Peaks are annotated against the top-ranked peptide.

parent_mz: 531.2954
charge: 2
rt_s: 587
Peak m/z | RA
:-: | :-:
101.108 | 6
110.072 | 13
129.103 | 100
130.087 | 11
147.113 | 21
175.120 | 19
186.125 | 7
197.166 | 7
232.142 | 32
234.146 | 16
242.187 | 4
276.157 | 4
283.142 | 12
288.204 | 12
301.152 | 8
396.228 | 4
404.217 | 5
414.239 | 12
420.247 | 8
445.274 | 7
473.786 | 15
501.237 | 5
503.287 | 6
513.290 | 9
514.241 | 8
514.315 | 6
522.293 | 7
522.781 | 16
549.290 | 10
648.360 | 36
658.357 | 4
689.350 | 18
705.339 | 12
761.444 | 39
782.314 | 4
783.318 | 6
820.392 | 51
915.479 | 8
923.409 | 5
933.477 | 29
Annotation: {"101.108": "a1", "129.103": "y1-H2O", "130.087": "y1-NH3", "147.113": "y1", "242.187": "b2", "276.157": "y2", "404.217": "y3", "503.287": "y4", "522.781": "parent-NH3++", "658.357": "b6", "689.350": "y6", "820.392": "y7", "933.477": "y8"}
Sequences that fit:
  KLMGEVQEK [good, 90%]
Elemental formula: C45H80N12O15S
Calculated monoisotopic mass: 1060.5587 Da
Mass error: +16.5 ppm
Cleavages seen: 7 of 8
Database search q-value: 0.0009
Neutral mass: 1060.576 Da
Probably co-isolated: DGKIVESVSK (2+, m/z 531.30): y2 234.146, b3 301.152, b4 414.239, y4 420.247, y5 549.290, y6 648.360, y7 761.444, b9 915.479

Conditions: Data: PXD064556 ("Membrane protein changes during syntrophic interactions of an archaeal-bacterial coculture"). The study's record names Nitratidesulfovibrio vulgaris str. Hildenborough and Methanococcus maripaludis S2. Sample conditions: material: whole cells; medium: CCMA medium, anaerobic, 37 °C; time: stationary phase. The proteins underwent trypsin digestion. Fragmentation was carried out by HCD, with Orbitrap Exploris 480 as the instrument.